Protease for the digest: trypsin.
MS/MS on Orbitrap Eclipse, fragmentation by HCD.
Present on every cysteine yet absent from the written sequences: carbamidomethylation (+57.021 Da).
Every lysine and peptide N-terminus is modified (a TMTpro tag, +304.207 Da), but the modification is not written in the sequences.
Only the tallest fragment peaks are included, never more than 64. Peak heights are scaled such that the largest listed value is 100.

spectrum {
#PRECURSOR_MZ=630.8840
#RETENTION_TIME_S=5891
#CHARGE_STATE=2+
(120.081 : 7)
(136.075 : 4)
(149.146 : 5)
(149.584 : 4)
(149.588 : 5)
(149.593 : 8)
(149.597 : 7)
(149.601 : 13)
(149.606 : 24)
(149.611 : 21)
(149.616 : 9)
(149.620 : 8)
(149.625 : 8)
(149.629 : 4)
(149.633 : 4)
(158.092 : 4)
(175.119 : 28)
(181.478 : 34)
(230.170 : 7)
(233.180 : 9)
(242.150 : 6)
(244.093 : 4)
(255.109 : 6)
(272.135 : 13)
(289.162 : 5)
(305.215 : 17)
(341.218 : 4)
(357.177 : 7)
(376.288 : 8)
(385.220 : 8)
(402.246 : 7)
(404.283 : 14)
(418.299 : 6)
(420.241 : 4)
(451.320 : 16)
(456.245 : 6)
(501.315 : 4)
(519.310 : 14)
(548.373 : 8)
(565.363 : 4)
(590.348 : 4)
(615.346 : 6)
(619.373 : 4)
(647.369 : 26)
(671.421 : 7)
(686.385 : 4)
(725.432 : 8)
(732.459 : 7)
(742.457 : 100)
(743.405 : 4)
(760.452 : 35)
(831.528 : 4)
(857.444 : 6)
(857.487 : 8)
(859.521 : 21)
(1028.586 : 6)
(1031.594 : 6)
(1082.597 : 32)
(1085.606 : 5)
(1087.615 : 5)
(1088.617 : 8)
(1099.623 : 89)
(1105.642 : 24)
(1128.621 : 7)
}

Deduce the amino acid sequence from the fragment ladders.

The precursor ion (m/z 630.8840, charge 2+) has a neutral mass of 1259.753 Da.

y series, reading in from the C-terminus, initial value water plus a proton (19.018):
y1 175.119: +156.101 = R
y2 289.162: +114.043 = N
y3 402.246: +113.084 = L/I
y4 501.315: +99.069 = V
y6 671.421: +170.106 = a gap consistent with A + V, or G + L/I
y7 742.457: +71.036 = A
y8 857.487: +115.030 = D
What is left from the last y ion to MH+: 403.27 = V with the terminal +304.21

b series, N-terminal end first, starting from the mass of a proton (1.007):
b1 404.283: +403.276 = V with the terminal +304.21
b2 519.310: +115.027 = D
b3 590.348: +71.038 = A
b4 647.369: +57.021 = G
b5 760.452: +113.083 = L/I
b6 859.521: +99.069 = V
From the final b ion to the full peptide (MH+, water subtracted): 383.23 = an open gap

Assigned peptide VDAGLVLNR, theoretical mass 1259.752 Da. Telling L from I takes more than these masses.

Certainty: 0.99
Marked peaks: 742.46 -> y7 | 760.45 -> b5 | 175.12 -> y1 | 647.37 -> b4 | 859.52 -> b6 | 305.22 -> intact tag | 519.31 -> b2 | 404.28 -> b1 | 272.14 -> y2-NH3 | 385.22 -> y3-NH3 | 857.49 -> y8 | 376.29 -> a1 | 725.43 -> y7-NH3 | 402.25 -> y3 | 357.18 -> internal DAGL | 732.46 -> a5 | 671.42 -> y6 | 242.15 -> internal AGL | 289.16 -> y2 | 158.09 -> y1-NH3 | 619.37 -> a4 | 244.09 -> internal DAG | 341.22 -> internal AGLV | 501.32 -> y4 | 590.35 -> b3 | 831.53 -> a6 | 420.24 -> y8-H2O 2+